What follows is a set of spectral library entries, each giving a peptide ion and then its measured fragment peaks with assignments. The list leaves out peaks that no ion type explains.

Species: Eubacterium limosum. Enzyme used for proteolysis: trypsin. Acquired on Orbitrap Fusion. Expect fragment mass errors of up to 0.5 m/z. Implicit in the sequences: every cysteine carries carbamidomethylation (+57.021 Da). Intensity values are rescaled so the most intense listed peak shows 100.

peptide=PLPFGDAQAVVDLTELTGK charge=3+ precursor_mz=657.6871
305.21: 21% = y3
418.27: 16% = y4
449.42: 30% = b9^2+
488.42: 13% = y9^2+
498.73: 48% = b10^2+
547.33: 33% = y5
548.31: 34% = b11^2+
609.34: 14% = b6-18
627.35: 14% = b6
648.40: 33% = y6
649.35: 10% = y6 iso1
704.10: 11% = b14-18^2+
713.09: 52% = b14^2+
761.49: 12% = y7
768.34: 23% = b15-18^2+
777.64: 17% = b15^2+
826.41: 12% = b8
834.21: 50% = b16^2+
872.15: 58% = y17-18^2+
876.45: 45% = y8
877.41: 17% = y8 iso1
881.15: 29% = y17^2+
884.68: 100% = b17^2+
897.39: 31% = b9
898.43: 15% = b9 iso1
975.48: 39% = y9
976.45: 18% = y9 iso1
996.53: 29% = b10
997.48: 16% = b10 iso1
1210.53: 12% = b12
Est. probability: 0.99